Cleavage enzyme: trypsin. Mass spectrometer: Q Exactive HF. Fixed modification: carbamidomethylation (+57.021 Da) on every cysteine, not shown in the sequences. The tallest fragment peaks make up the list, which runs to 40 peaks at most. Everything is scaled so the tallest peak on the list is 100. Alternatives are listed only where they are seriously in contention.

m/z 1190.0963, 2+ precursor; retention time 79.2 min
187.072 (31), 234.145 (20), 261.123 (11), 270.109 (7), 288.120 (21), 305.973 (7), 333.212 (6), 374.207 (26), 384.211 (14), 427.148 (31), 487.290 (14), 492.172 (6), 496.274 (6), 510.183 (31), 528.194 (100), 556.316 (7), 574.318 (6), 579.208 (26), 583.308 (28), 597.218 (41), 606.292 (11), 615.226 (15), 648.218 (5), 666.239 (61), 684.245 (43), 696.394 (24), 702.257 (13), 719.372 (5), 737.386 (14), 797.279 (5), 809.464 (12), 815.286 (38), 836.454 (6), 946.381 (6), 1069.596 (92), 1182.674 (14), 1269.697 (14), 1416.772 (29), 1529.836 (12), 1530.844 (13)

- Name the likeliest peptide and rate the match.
  QEGETSSMIFSIPYIISYVSK
Estimated probability: 99%

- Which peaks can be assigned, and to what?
  234.145: y2, 333.212: y3, 496.274: y4, 583.308: y5, 696.394: y6, 809.464: y7, 1069.596: y9, 1182.674: y10, 1269.697: y11, 1416.772: y12, 1529.836: y13, 427.148: b4-NH3, 528.194: b5-NH3, 615.226: b6-NH3, 702.257: b7-NH3, 946.381: b9-NH3, 187.072: internal EG, 261.123: internal PY, 270.109: internal GET-H2O, 288.120: internal GET, 374.207: internal IPY, 487.290: internal IPYI, 574.318: internal PYIIS, 737.386: internal PYIISY, 1530.844: y13 isotope

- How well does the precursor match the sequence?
  The calculated m/z comes out at 1190.0931, for an error of +2.7 ppm.